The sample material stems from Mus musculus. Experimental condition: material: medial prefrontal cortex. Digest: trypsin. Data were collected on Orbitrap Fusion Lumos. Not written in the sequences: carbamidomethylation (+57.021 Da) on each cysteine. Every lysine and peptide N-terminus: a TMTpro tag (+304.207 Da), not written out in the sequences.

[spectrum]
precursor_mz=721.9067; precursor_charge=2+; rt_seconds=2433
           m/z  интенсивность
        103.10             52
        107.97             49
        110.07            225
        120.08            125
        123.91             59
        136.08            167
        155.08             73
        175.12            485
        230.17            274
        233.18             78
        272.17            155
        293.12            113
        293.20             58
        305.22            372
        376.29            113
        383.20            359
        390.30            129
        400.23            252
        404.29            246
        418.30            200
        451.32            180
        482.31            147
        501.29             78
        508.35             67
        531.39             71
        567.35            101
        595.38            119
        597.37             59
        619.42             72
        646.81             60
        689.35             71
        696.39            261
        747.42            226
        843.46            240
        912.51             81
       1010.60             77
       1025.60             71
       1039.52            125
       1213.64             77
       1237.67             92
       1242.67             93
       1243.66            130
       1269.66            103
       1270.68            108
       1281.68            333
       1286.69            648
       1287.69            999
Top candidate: VYEFVTPGAR (prob. 99%)
PTMs: only the fixed ones; Precursor error: +6.8 ppm; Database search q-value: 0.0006; From protein: Interferon regulatory factor 3 (Irf3, P70671); Residues: 106-115; Species: Mus musculus; Order not fixed by the main ion series: V5-T6, P7-A9
Peaks accounted for: 120.08 = immonium F, 136.08 = immonium Y, 175.12 = y1, 305.22 = whole tag, 376.29 = a1, 383.20 = y4-NH3, 400.23 = y4, 404.29 = b1, 567.35 = b2, 696.39 = b3, 747.42 = y7, 843.46 = b4, 1039.52 = y9